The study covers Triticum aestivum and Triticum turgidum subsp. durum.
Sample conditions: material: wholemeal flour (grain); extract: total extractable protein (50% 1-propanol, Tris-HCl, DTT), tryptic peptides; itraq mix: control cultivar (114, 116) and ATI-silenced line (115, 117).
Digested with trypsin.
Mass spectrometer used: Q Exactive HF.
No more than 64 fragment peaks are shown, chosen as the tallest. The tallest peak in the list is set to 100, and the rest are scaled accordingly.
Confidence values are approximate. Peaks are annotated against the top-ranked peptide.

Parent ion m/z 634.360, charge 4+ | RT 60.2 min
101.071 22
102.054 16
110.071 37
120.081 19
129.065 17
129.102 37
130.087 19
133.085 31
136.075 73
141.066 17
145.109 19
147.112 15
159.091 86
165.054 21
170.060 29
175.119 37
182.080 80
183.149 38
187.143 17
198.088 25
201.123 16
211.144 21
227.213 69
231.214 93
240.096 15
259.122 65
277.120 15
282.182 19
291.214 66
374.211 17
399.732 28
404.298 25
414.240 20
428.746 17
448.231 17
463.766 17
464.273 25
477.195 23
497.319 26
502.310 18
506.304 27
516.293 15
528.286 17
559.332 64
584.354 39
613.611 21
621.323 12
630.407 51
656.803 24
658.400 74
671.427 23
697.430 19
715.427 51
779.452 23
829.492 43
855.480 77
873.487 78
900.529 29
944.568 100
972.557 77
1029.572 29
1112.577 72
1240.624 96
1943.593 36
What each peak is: 1240.624 b12, 855.480 b7, 1112.577 b10, 829.492 y8, 175.119 y1, 900.529 y9, 671.427 y6, 101.071 imm Q, 145.109 whole tag, 528.286 b9^2, 463.766 b8^2, 102.054 imm E
Sequence: [iTRAQ4plex]-RPAEVSAAEGAGLPIAAGTALQALR, probability 90%
Elemental formula: C107[13C]3H188N33[15N]O34
Calculated mass: 2533.4098 Da
Matched intensity: 20%
Backbone bonds with an ion: 9 of 24
Residues whose order the peaks leave open: R1-A7, A11-G12, L13-A16, G18-T19, A20-L24